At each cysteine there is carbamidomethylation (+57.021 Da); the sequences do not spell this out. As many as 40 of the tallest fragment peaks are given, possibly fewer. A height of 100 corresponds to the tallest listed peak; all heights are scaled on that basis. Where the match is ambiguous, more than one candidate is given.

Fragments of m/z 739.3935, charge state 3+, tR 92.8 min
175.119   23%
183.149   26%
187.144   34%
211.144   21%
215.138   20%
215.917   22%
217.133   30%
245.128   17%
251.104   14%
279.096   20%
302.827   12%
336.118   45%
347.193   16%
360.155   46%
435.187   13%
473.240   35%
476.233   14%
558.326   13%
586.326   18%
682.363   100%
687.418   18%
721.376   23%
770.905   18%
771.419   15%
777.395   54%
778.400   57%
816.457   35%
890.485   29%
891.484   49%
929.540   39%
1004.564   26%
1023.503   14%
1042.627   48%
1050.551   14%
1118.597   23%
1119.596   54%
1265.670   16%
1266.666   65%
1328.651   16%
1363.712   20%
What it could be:
1) TLFSNIVLSGGSTLFKGFGDR | probable, 90%
Formula: C101H158N26O30 | Share of listed intensity explained: 11% | Cleavages seen: 5 of 20 | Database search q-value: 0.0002 | Neutral mass: 2215.159 Da
Peak assignments:
a2	187.144
y1	175.119
y14(2+)	721.376
b2	215.138
y15(2+)	770.905
y13	1328.651

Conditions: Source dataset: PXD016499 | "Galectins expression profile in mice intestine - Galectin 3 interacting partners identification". Organism(s): Mus musculus. The study asks whether glycolipid- and galectin-driven (GL-Lect) endocytosis operates in mouse intestinal enterocytes. Galectins in jejunum enterocyte lysates were enriched with lactose beads and identified by MS. His-tagged galectin-3 bound to jejunum (versus PBS alone) was pulled down with Ni-NTA to identify its binding partners. Proteins were proteolysed with trypsin. Fragmentation method: HCD.